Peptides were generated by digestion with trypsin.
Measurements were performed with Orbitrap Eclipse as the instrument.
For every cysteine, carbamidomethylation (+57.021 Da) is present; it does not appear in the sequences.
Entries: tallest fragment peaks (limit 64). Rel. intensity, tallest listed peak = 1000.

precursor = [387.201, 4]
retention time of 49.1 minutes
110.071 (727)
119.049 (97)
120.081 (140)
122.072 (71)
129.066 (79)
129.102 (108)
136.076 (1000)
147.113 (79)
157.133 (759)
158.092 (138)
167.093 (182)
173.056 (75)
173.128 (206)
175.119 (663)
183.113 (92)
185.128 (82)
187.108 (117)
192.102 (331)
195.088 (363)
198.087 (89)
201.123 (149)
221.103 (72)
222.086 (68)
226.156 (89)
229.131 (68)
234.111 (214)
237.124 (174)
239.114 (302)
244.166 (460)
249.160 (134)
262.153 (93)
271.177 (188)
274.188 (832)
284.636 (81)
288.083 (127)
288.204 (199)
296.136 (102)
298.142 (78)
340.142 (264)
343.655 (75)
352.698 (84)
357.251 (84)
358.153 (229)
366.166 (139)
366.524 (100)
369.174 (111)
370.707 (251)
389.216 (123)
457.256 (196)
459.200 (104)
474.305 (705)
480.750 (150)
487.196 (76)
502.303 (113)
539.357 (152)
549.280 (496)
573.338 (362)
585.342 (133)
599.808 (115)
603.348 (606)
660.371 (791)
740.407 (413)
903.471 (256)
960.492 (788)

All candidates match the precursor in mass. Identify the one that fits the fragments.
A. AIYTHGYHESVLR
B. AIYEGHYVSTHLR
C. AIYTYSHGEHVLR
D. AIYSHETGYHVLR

Answer: A
Number of matched b and y ions: 13 for A, 4 for B, 6 for C and 4 for D.

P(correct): 99%
Peak labels:
mz,ion
136.076,Y immonium
960.492,y8
157.133,a2
110.071,H immonium
474.305,y4
175.119,y1
603.348,y5
549.280,y9++
740.407,y6
195.088,HG internal
239.114,TH internal
903.471,y7
370.707,y6++
358.153,HGY internal
288.204,y2
271.177,y2-NH3
167.093,HG-CO internal
480.750,y8++
158.092,y1-NH3
585.342,y5-H2O
187.108,SV internal
599.808,y10++
459.200,YTHG internal
296.136,THG internal
366.524,y9+++
185.128,b2
487.196,GYHE internal
221.103,TH-H2O internal
Another precursor seems to contribute: LSAIDVR, 2+, precursor 387.23. Ions: b2 201.123, y2 274.188, y3 389.216, y4 502.303, y5 573.338, y6 660.371